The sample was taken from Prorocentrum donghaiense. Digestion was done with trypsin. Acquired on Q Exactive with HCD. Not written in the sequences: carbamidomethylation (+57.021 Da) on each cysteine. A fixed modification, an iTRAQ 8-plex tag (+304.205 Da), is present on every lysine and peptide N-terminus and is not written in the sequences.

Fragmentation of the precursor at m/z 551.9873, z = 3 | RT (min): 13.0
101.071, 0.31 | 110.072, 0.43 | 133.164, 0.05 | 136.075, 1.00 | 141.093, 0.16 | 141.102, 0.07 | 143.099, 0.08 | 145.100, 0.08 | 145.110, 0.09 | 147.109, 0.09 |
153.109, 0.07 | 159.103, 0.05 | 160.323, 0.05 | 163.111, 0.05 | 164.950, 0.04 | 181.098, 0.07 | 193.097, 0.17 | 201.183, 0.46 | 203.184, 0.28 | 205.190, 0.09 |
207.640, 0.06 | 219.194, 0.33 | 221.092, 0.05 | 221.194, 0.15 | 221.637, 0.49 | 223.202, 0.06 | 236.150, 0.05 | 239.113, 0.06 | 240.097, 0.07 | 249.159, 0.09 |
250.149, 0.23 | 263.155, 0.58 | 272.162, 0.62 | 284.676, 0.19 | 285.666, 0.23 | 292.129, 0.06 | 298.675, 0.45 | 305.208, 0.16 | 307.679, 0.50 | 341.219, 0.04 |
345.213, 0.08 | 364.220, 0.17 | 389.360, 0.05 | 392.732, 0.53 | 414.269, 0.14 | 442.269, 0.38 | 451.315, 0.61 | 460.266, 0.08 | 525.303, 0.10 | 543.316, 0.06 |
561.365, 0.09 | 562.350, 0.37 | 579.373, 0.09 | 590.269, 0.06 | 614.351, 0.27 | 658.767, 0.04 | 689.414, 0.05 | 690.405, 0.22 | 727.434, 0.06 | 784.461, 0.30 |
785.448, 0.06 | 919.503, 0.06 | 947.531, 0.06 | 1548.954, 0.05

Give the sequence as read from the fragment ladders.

With m/z 551.9873 and charge 3+, the precursor has a neutral mass of 1652.940 Da.

b series, reading in from the N-terminus, initial value a proton (1.007):
b1 442.269: +441.262 = H with the terminal +304.21
b2 543.316: +101.047 = T
b3 614.351: +71.035 = A
b4 727.434: +113.083 = L/I
b5 784.461: +57.027 = G
b6 947.531: +163.070 = Y
Beyond the last b ion, up to the whole peptide (MH+, less water): 688.41 = a gap (residues unknown)

Reading, N- to C-terminus: HTALGY(688.41 Da) (unresolved stretches are given as masses). Read L as L or I.

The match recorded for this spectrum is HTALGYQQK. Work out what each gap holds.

QQK[+304.2054] weighs 688.417, for the gap of 688.41.
Calculated mass 1652.946 Da; observed 1652.940 Da.

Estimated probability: 99%
Peak labels: {"101.071": "imm(Q)", "110.072": "imm(H)", "136.075": "imm(Y)", "193.097": "int GY-CO", "221.092": "int GY", "221.637": "b1 2+", "263.155": "b2-H2O 2+", "272.162": "b2 2+", "292.129": "int YQ", "298.675": "b3-H2O 2+", "305.208": "whole tag", "307.679": "b3 2+", "364.220": "b4 2+", "392.732": "b5 2+", "414.269": "a1", "442.269": "b1", "451.315": "y1", "525.303": "b2-H2O", "543.316": "b2", "561.365": "y2-H2O", "562.350": "y2-NH3", "579.373": "y2", "614.351": "b3", "690.405": "y3-NH3", "727.434": "b4", "784.461": "b5", "947.531": "b6"}